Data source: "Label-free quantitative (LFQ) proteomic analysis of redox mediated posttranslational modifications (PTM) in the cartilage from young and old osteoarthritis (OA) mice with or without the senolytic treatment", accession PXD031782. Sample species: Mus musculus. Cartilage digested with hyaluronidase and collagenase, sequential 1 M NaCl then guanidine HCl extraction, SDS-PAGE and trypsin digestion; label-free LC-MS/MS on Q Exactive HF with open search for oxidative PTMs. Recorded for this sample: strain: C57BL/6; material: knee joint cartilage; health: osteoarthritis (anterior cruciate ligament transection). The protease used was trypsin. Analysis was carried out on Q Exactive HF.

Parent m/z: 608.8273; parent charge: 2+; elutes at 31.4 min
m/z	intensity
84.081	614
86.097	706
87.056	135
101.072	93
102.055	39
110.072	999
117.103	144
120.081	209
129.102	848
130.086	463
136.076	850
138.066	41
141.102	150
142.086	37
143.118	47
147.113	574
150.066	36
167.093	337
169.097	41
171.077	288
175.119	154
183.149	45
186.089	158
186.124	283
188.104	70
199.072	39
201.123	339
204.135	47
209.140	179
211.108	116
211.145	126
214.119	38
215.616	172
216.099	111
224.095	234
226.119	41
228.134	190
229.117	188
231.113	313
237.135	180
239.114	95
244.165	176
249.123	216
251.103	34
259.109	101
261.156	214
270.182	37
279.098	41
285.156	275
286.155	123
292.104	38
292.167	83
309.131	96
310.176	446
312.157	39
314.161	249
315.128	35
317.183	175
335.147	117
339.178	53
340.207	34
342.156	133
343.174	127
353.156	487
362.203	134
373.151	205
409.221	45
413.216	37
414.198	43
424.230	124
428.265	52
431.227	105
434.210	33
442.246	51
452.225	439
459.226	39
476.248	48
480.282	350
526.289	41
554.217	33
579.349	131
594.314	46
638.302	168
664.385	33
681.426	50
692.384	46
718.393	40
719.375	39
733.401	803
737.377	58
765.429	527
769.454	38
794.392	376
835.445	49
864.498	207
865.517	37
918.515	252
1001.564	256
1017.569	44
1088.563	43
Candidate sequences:
- (cam)-GTHVWVGLYK: likely
Precursor neutral mass: 1215.640 Da
Fragment assignments: H immonium 110.072, Y immonium 136.076, y1-H2O 129.102, L/I immonium 86.097, K-NH3 immonium 84.081, y1 147.113, y6 765.429, b3 353.156, y1-NH3 130.086, y2 310.176, b4 452.225, b7 794.392, y4 480.282, y8 1001.564, y7 864.498, int. HV 237.135, int. HV-CO 209.140, b5 638.302, a1 87.056, y5 579.349, int. WVG 343.174, a4 424.230, int. VW 286.155, b3-H2O 335.147, b2 216.099, int. TH 239.114, y2-H2O 292.167, a2 188.104, b6 737.377, int. VWVG 442.246, int. VGL 270.182, b4-H2O 434.210